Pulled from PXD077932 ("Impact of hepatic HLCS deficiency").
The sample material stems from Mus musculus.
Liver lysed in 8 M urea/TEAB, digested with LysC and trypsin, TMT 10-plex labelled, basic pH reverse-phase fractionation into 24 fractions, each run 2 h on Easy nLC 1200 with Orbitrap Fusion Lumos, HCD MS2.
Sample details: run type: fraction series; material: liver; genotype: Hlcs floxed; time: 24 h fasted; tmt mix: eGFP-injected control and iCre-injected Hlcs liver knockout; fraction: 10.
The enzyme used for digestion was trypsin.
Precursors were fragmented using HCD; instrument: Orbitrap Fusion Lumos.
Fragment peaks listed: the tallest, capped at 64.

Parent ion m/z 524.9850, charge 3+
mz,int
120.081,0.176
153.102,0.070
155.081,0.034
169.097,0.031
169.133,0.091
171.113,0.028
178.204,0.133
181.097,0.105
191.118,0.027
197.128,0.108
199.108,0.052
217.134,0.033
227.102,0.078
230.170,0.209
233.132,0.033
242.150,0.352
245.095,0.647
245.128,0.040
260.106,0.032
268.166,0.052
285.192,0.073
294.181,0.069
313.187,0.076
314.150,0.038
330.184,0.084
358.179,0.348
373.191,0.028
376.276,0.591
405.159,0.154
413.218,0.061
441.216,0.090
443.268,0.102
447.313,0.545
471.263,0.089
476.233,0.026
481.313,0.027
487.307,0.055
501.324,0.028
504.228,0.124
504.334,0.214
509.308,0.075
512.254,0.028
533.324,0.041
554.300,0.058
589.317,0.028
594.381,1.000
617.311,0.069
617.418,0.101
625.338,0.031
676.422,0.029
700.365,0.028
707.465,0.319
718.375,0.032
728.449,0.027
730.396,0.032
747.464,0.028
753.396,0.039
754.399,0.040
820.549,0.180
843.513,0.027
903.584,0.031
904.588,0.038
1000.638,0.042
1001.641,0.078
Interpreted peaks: {"376.276": "y1 +K(tmt)", "447.313": "y2 +A", "594.381": "y3 +F", "707.465": "y4 +I", "820.549": "y5 +I", "242.150": "b3 +AGL", "313.187": "b4 +A", "509.308": "b6 +PV", "753.396": "b8 +PM(ox)", "903.584": "y6-CH4SO", "1000.638": "y7-CH4SO", "285.192": "a4", "481.313": "a6", "169.097": "internal AP", "169.133": "internal PV-CO", "171.113": "internal GL", "197.128": "internal PV", "245.095": "internal PM(ox)", "268.166": "internal APV", "294.181": "internal PVP", "358.179": "internal PM(ox)I", "441.216": "internal PVPM(ox)", "471.263": "internal PM(ox)II", "554.300": "internal PVPM(ox)I", "120.081": "imm F", "230.170": "whole tag"}
Matches:
- AGLAPVPM(ox)IIFAK(tmt) [strong, 95%]
PTMs: oxidation on M8 and a TMT 6/10/11-plex tag on K13 | Chemical formula: C72[13C]4H126N15[15N]O17S | Monoisotopic mass: 1571.9312 Da | Error: +1.2 ppm | Intensity explained: 71% | Backbone bonds with an ion: 8 of 12 | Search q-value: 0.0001 | Organism: Mus musculus